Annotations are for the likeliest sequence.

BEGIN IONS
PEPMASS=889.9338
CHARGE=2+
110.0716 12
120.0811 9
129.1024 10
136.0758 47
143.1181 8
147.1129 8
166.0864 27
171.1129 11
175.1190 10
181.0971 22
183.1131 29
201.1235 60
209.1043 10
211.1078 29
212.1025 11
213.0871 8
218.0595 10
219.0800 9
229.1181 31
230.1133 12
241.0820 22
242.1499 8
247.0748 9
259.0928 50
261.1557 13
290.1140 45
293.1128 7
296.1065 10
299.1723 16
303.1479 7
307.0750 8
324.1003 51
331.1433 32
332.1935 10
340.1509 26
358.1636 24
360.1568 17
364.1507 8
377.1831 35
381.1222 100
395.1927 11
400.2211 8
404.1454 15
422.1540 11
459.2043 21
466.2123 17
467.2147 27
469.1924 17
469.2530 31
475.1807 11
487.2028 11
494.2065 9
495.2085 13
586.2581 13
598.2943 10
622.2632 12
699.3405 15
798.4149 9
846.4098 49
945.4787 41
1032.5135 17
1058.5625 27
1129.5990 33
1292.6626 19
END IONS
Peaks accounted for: 110.0716: imm H; 120.0811: imm F; 129.1024: y(1)-18; 136.0758: imm Y; 147.1129: y(1); 201.1235: a(2); 211.1078: b(2)-18; 229.1181: b(2); 261.1557: y(2); 332.1935: y(3); 340.1509: b(3)-18; 358.1636: b(3); 364.1507: internal-EYA; 404.1454: internal-EEY-18; 422.1540: internal-EEY; 469.1924: b(4)-18; 469.2530: y(4); 487.2028: b(4); 598.2943: y(5); 699.3405: y(6); 846.4098: y(7); 945.4787: y(8); 1058.5625: y(9); 1129.5990: y(10); 1292.6626: y(11)
Putative peptide: EVEEYALVFTEHANK
Chance of being right: 0.99
Mods: none
Formula: C80H119N19O27
Precursor mass error: +0.4 ppm
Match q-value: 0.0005

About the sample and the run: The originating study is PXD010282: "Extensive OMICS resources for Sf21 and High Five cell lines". The study's record names Spodoptera frugiperda and Trichoplusia ni. Experimental condition: strain: Sf21; material: cells; extract: tryptic peptides, high pH reversed-phase prefractionated; method: MaxQuant Andromeda peak list, HCD FTMS. Digest: trypsin. Peaks come from MaxQuant's processed lists, in which most multiply charged fragments are given as 1+.